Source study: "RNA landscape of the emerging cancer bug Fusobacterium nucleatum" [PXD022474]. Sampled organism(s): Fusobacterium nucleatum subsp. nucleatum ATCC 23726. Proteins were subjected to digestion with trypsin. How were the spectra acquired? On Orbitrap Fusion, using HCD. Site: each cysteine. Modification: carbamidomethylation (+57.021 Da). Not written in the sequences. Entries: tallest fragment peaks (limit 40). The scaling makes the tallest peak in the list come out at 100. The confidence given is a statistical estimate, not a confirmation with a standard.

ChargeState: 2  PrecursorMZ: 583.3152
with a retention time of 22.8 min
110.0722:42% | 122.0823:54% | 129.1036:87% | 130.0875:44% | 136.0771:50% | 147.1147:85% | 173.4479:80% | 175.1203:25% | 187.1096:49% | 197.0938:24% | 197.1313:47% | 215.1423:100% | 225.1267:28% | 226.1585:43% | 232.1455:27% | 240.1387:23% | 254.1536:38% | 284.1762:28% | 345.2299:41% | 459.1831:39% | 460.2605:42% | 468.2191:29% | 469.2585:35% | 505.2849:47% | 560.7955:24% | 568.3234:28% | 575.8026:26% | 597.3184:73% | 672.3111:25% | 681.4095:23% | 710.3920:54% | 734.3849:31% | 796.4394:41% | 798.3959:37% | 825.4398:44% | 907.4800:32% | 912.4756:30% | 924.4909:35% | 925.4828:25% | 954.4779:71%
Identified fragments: no ion series assigned
ID: none found
Neutral mass: 1164.616 Da